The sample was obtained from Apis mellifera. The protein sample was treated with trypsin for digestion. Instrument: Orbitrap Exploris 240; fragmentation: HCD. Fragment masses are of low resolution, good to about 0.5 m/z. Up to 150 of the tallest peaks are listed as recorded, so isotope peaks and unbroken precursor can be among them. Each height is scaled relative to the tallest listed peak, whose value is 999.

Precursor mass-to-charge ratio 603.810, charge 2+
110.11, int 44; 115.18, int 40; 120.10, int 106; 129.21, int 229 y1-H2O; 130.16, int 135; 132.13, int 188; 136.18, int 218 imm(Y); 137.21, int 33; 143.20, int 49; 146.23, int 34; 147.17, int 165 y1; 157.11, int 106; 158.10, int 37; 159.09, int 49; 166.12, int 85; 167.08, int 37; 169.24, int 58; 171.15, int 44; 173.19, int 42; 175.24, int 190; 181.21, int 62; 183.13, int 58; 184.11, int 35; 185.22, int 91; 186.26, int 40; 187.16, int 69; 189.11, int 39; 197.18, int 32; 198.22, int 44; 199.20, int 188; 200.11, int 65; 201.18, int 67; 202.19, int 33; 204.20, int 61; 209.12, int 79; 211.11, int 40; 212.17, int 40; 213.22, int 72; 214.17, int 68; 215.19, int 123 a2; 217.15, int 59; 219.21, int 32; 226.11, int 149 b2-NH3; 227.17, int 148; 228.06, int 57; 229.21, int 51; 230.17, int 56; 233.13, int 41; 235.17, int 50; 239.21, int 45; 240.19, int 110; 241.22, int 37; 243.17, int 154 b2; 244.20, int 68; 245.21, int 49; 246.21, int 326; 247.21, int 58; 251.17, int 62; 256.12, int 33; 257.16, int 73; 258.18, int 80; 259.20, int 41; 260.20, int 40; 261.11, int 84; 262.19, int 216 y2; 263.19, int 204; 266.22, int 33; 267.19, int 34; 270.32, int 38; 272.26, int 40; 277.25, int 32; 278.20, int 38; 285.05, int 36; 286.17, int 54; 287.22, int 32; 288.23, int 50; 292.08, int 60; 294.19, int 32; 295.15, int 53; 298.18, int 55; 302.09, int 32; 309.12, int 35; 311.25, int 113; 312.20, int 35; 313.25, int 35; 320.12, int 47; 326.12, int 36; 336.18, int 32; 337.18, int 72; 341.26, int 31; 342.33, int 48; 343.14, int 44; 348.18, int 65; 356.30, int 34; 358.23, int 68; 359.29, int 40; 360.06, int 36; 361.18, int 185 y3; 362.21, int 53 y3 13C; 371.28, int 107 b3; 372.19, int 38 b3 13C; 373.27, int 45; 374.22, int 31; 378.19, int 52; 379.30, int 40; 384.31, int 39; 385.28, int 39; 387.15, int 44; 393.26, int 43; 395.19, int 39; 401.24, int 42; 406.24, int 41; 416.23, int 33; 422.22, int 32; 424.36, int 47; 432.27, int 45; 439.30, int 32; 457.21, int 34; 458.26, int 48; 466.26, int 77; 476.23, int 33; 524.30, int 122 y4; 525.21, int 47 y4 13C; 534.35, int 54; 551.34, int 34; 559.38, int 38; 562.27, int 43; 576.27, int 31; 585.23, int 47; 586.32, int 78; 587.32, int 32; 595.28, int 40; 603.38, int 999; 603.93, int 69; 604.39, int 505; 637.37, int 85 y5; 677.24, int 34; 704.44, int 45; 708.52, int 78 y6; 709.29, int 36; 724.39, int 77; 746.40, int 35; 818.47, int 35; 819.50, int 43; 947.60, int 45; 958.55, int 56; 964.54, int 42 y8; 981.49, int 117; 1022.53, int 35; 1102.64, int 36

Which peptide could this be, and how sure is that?
NQQQALYVDK
Confidence in the match: 99%

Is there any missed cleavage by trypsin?
The peptide contains none.

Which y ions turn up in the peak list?
y1, y2, y3, y4, y5, y6 and y8.